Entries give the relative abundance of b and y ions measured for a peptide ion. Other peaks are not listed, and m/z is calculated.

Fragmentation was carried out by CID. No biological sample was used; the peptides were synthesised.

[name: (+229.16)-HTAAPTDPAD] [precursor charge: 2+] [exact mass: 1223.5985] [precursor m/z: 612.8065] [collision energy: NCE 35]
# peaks
[205.082,2] "y2"
[302.135,61] "y3"
[367.229,7] "b1"
[417.162,9] "y4"
[462.243,40] "b7^2+"
[468.277,4] "b2"
[510.769,23] "b8^2+"
[518.209,5] "y5"
[539.314,44] "b3"
[546.288,65] "b9^2+"
[686.299,10] "y7"
[757.336,1] "y8"
[808.451,9] "b6"
[923.478,100] "b7"
END

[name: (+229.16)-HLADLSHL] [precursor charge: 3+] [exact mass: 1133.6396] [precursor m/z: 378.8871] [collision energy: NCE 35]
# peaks
[132.102,4] "y1"
[184.118,5] "b1^2+"
[240.660,49] "b2^2+"
[269.161,7] "y2"
[276.179,41] "b3^2+"
[328.174,3] "y6^2+"
[333.692,47] "b4^2+"
[356.193,14] "y3"
[367.229,100] "b1"
[384.716,1] "y7^2+"
[390.234,7] "b5^2+"
[433.750,13] "b6^2+"
[469.277,18] "y4"
[480.313,27] "b2"
[502.280,28] "b7^2+"
[551.350,3] "b3"
[584.304,79] "y5"
[655.341,30] "y6"
[666.377,6] "b4"
[768.425,1] "y7"
[779.461,2] "b5"
[866.493,4] "b6"
END

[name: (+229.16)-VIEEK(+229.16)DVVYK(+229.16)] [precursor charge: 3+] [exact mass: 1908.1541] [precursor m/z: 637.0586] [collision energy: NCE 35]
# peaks
[329.239,4] "b1"
[376.276,7] "y1"
[442.323,4] "b2"
[529.337,7] "b5^2+"
[539.339,17] "y2"
[571.365,7] "b3"
[586.850,100] "b6^2+"
[605.384,15] "y6^2+"
[669.905,13] "y7^2+"
[685.918,19] "b8^2+"
[700.408,6] "b4"
[734.427,8] "y8^2+"
[737.476,21] "y4"
[767.450,9] "b9^2+"
[790.969,13] "y9^2+"
[852.503,3] "y5"
[1172.693,1] "b6"
END

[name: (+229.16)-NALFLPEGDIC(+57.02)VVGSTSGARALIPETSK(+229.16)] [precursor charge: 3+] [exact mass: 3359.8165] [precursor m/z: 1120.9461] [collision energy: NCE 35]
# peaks
[344.213,5] "b1"
[376.276,3] "y1"
[415.250,5] "b2"
[452.271,1] "y6^2+"
[528.334,13] "b3"
[564.355,2] "y3"
[622.382,1] "y9^2+"
[657.901,1] "y10^2+"
[675.403,18] "b4"
[693.398,2] "y4"
[788.487,18] "b5"
[790.451,20] "y5"
[823.967,4] "y14^2+"
[852.478,12] "y15^2+"
[902.012,2] "y16^2+"
[903.535,1] "y6"
[1016.619,6] "y7"
[1031.562,7] "y18^2+"
[1071.604,10] "b8"
[1087.656,14] "y8"
[1088.104,100] "y19^2+"
[1137.591,5] "b20^2+"
[1145.617,1] "y20^2+"
[1173.110,4] "b21^2+"
[1174.128,6] "y21^2+"
[1186.631,2] "b9"
[1229.652,6] "b22^2+"
[1238.649,2] "y22^2+"
[1243.757,2] "y9"
[1286.194,30] "b23^2+"
[1287.176,66] "y23^2+"
[1299.715,2] "b10"
[1314.794,3] "y10"
[1334.720,4] "b24^2+"
[1343.718,17] "y24^2+"
[1371.816,4] "y11"
[1399.241,3] "b25^2+"
[1417.252,10] "y25^2+"
[1458.848,2] "y12"
[1459.745,3] "b11"
[1473.794,7] "y26^2+"
[1493.281,6] "b27^2+"
[1509.313,10] "y27^2+"
[1558.814,7] "b12"
[1559.895,4] "y13"
[1646.927,1] "y14"
[1657.882,2] "b13"
[1801.936,1] "b15"
[1803.017,2] "y16"
[1990.015,1] "b17"
END

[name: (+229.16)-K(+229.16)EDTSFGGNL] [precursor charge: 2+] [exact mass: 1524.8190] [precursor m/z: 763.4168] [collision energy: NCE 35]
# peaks
[507.256,2] "y5"
[510.292,6] "b5^2+"
[583.827,14] "b6^2+"
[587.428,4] "b1"
[612.337,9] "b7^2+"
[640.848,10] "b8^2+"
[695.336,5] "y7"
[697.869,100] "b9^2+"
[716.471,6] "b2"
[831.498,20] "b3"
[932.545,3] "b4"
[1019.577,4] "b5"
[1166.646,3] "b6"
[1223.667,2] "b7"
[1280.689,2] "b8"
END

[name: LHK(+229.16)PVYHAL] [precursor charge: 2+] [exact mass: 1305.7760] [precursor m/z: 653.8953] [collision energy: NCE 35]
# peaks
[251.150,3] "b2"
[301.668,3] "y5^2+"
[340.198,8] "y3"
[484.300,5] "b6^2+"
[503.261,5] "y4"
[528.824,20] "y7^2+"
[552.829,62] "b7^2+"
[588.348,100] "b8^2+"
[597.353,27] "y8^2+"
[602.330,1] "y5"
[608.408,35] "b3"
[699.382,27] "y6"
[804.529,8] "b5"
[967.593,12] "b6"
[1056.640,6] "y7"
END

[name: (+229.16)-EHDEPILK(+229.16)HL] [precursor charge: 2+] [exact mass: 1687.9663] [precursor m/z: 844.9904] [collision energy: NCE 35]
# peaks
[269.161,2] "y2"
[359.213,13] "b1"
[426.797,1] "y5^2+"
[496.272,9] "b2"
[532.285,1] "b7^2+"
[539.845,1] "y7^2+"
[597.358,2] "y8^2+"
[611.299,100] "b3"
[626.419,18] "y3"
[665.888,12] "y9^2+"
[710.914,38] "b8^2+"
[739.503,14] "y4"
[740.341,42] "b4"
[779.443,77] "b9^2+"
[852.587,2] "y5"
[949.640,48] "y6"
[950.478,27] "b6"
[1063.562,12] "b7"
[1078.682,62] "y7"
[1193.709,13] "y8"
[1330.768,16] "y9"
[1420.820,5] "b8"
END